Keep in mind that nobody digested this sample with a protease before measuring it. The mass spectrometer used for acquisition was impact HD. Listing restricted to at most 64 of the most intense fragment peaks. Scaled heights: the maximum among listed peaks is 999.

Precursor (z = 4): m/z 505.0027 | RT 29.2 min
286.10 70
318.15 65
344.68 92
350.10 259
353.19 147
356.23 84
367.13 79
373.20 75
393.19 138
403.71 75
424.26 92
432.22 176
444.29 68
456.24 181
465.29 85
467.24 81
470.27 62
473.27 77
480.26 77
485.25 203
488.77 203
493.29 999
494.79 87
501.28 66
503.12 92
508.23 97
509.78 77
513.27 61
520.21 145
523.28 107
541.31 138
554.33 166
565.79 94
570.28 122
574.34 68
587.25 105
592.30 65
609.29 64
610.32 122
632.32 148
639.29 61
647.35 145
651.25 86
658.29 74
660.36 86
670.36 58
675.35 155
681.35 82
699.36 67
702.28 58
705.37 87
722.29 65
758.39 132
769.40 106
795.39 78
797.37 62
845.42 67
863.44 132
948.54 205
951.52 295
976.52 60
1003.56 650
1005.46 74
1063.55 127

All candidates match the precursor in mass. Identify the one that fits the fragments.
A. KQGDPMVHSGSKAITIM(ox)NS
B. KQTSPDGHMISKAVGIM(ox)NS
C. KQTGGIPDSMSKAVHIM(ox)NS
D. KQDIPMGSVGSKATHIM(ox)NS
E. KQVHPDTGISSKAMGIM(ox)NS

KQVHPDTGISSKAMGIM(ox)NS, option E. Matched fragment ions of the b and y series: 3 for A, 3 for B, 3 for C, 3 for D and 14 for E.

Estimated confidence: 98%
Peak labels:
- b4, 493.29
- y3-NH3, 350.10
- b9^2, 488.77
- b8^2, 432.22
- b13^2, 675.35
- b6^2, 353.19
- y5-NH3, 520.21
- b8, 863.44
- b10, 1063.55
- b10-H2O^2, 523.28
- b15^2, 769.40
- b6-NH3^2, 344.68
- b6, 705.37
- y6-NH3, 651.25
- a4, 465.29
- b3, 356.23
- y3, 367.13
- b9-NH3^2, 480.26
- b7^2, 403.71
- b8-H2O, 845.42
- int(GIM(ox)), 318.15
- y7-NH3, 722.29
- b15^3, 513.27
- b9, 976.52